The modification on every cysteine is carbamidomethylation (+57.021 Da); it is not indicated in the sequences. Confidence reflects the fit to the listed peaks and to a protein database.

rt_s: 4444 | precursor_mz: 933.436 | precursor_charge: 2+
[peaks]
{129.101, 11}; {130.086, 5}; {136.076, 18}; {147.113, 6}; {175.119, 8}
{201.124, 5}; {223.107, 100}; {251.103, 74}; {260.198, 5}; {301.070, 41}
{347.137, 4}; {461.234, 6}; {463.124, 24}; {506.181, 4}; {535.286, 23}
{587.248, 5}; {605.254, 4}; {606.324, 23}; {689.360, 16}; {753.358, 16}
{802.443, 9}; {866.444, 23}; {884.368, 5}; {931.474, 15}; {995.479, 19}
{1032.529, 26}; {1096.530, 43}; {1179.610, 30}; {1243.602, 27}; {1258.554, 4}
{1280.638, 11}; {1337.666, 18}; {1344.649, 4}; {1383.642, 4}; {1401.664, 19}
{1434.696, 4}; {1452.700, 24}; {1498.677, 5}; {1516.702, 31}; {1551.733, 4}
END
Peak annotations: 147.113 (y1) | 260.198 (y2) | 535.286 (y4) | 606.324 (y5) | 753.358 (y6) | 866.444 (y7) | 995.479 (y8) | 1096.530 (y9) | 1243.602 (y10) | 1344.649 (y11) | 1401.664 (y12) | 1516.702 (y13) | 251.103 (b2) | 129.101 (y1-H2O) | 130.086 (y1-NH3) | 461.234 (y3-NH3) | 689.360 (y6-CH4SO) | 802.443 (y7-CH4SO) | 1032.529 (y9-CH4SO) | 1179.610 (y10-CH4SO) | 1337.666 (y12-CH4SO) | 1452.700 (y13-CH4SO) | 1498.677 (y13-H2O) | 605.254 (b6-H2O) | 223.107 (a2) | 347.137 (int(AGW[+31.9898])) | 136.076 (imm Y)
Proposed peptides:
  SYVDGTFTELM[+15.9949]AGW[+31.9898]IK (prob. 0.90)
Share of listed intensity explained: 82%
Cleavages seen: 13 of 15
From protein: Calcineurin-like phosphoesterase domain-containing protein (SMACR_01344, A0A8S8ZXE6)
Precursor neutral mass: 1864.857 Da
Stretches of unproven order: S1-Y2, G13-W14

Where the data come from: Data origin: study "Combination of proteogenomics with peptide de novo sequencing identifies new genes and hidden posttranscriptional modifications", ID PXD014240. The sample derives from Sordaria macrospora. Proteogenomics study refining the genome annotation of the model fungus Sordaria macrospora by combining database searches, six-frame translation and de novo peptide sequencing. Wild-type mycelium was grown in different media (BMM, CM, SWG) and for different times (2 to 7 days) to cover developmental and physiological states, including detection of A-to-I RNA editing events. Sample conditions: strain: R19027 (wild type); genotype: wild type; genome: PRJNA391581; material: mycelium; time: 7 days; medium: BMM liquid medium; method: trypsin digestion, pH 8. Proteolytic enzyme: trypsin.